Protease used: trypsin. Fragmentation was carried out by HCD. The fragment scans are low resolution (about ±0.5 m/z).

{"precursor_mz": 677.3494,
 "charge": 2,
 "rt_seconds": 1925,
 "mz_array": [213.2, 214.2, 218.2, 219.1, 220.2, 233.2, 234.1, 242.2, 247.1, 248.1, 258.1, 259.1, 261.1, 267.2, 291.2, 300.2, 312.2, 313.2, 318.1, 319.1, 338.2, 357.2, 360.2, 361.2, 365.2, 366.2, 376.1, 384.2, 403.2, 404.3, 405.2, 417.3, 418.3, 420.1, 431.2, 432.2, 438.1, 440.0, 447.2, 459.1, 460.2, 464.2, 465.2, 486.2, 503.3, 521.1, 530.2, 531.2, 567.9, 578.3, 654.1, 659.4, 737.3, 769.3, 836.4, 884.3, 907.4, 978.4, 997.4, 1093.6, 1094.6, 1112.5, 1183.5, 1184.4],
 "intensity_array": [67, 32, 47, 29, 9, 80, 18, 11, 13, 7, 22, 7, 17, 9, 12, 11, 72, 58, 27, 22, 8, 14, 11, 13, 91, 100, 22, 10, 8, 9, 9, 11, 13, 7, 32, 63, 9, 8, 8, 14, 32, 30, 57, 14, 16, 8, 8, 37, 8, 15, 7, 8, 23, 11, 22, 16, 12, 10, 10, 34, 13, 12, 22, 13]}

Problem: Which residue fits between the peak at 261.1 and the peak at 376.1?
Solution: The interval measures 115.0 and matches aspartate (D), residue mass 115.0.

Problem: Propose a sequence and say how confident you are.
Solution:
#1 FIDAAVSETSVSK, firm

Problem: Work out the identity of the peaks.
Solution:
234.1 y2
420.1 y4
521.1 y5
737.3 y7
836.4 y8
907.4 y9
978.4 y10
1093.6 y11
261.1 b2
376.1 b3
447.2 b4
403.2 y4-NH3
503.3 y5-H2O
233.2 a2
1094.6 y11 isotope

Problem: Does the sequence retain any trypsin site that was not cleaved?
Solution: It has none.